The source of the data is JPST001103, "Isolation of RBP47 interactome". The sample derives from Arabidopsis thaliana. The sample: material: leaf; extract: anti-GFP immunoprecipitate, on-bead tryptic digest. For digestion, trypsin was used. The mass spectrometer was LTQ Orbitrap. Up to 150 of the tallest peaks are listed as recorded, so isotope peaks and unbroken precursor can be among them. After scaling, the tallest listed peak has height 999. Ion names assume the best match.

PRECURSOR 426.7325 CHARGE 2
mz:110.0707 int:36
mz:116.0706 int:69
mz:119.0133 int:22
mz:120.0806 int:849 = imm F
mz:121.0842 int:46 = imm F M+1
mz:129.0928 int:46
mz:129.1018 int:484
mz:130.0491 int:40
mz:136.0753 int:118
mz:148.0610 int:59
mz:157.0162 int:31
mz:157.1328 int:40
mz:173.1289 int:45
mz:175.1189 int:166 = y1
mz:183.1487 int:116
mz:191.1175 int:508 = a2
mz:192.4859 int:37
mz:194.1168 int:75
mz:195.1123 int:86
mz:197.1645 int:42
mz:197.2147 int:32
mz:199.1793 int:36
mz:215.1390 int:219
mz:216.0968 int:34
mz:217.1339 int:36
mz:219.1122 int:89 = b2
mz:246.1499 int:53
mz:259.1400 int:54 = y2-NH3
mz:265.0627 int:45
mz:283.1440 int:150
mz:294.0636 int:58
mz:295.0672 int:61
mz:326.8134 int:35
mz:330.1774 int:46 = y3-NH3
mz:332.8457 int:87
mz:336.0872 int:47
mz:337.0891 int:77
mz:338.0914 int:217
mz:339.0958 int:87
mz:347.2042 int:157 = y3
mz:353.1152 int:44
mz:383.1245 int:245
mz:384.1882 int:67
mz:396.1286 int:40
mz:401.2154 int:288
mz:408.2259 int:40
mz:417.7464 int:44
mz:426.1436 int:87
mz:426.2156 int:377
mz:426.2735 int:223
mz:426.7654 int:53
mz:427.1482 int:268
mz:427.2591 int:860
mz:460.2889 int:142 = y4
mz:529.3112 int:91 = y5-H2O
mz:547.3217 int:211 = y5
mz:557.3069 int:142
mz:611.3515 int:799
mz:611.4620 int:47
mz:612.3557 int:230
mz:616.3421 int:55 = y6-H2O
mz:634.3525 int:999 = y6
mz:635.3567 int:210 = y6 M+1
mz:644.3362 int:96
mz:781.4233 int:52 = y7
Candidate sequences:
* AFSSLATR 99%
Mods: none
Theoretical neutral mass: 851.4501 Da
Precursor mass error: +0.4 ppm
Explained intensity: 36%
Measured neutral mass: 851.450 Da